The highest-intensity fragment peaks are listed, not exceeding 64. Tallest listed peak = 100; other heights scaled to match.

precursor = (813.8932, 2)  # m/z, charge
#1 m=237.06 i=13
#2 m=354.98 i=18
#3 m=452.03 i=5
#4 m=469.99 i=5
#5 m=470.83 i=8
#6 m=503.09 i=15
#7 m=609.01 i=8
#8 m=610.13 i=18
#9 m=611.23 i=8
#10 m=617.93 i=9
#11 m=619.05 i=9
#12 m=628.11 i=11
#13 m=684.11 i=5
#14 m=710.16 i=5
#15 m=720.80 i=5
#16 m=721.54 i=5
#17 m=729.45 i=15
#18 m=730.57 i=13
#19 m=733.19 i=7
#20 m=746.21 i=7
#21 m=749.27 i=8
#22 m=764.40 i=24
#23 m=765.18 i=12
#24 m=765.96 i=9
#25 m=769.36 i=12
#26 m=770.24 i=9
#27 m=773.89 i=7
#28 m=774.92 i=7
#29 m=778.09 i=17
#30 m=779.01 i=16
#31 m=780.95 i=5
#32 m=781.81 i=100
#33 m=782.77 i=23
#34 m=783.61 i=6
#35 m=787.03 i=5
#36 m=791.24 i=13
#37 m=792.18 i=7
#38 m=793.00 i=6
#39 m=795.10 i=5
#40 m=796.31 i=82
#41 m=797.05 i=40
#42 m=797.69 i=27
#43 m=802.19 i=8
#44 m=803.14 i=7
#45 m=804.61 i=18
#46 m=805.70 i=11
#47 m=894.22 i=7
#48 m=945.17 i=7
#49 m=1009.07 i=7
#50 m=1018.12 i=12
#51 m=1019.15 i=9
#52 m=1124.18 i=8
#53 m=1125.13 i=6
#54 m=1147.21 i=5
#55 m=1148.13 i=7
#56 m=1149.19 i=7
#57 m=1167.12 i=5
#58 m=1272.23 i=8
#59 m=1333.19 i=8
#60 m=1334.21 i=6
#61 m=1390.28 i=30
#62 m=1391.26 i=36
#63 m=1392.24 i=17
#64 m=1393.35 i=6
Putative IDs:
1) VHGWETDNVEEIAK, 0.99
Modifications: none | Formula: C71H107N19O25 | Calculated monoisotopic mass: 1625.7686 Da | Precursor mass error: +2.0 ppm | Share of listed intensity explained: 29% | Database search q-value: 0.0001 | Residues the ladder does not order: N8-E10, E11-K14
Marked peaks: 237.06 b2 | 452.03 a4 | 609.01 b5 | 710.16 b6 | 764.40 y13^2 | 797.05 a7 | 802.19 y7 | 804.61 precursor-H2O^2 | 1018.12 y9 | 1019.15 y9 isotope | 1147.21 y10 | 1167.12 b10 | 1333.19 y11 | 1334.21 y11 isotope | 1390.28 y12 | 1391.26 b12-H2O | 1392.24 b12-H2O isotope

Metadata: Digestion: trypsin. Fragmentation was done with CID. Low-resolution MS/MS; allow 0.5 m/z on fragment masses.